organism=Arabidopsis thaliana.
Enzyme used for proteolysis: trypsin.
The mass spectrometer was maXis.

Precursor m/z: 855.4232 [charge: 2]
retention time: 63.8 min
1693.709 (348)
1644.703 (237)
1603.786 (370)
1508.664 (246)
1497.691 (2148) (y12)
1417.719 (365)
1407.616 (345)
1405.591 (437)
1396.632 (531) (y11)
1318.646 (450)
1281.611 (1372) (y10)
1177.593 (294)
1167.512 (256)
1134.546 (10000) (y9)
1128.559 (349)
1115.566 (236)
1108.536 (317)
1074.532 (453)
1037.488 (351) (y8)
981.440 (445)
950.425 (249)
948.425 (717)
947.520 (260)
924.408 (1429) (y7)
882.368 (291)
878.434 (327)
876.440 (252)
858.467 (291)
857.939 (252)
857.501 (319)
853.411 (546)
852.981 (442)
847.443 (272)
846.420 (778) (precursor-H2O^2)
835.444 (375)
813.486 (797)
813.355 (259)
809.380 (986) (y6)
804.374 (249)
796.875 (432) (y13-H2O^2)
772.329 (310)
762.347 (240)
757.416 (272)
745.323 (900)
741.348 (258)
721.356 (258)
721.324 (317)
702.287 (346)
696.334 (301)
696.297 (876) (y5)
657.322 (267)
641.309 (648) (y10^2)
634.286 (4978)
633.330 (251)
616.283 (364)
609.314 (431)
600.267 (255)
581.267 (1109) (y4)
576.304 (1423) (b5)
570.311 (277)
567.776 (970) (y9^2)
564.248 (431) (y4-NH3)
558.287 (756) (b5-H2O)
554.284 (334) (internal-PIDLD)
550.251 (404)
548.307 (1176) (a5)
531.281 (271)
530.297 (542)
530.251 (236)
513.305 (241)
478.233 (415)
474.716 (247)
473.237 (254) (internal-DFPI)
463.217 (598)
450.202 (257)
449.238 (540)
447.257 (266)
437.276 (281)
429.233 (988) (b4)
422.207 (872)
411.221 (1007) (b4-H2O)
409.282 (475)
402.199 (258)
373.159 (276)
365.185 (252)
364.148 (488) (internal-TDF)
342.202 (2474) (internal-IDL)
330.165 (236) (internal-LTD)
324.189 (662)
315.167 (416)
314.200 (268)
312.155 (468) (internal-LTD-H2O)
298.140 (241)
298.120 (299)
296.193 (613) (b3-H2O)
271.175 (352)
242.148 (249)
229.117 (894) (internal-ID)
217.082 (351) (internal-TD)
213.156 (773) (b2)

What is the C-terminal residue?
It is arginine (R).

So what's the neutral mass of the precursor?
Result 1708.832 Da; calc: (m/z − 1.00728) × 2.

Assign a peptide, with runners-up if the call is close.
VLTDFPIDLDQYDR (confident, 99%)

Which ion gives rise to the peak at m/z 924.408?
m/z 924.408, ion y7, the last 7 residues (DLDQYDR), charge 1+.

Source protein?
Protein IWS1 homolog 1 (IWS1, F4ICK8), residues 313 to 326; the same sequence is also encoded elsewhere (other genes: 1).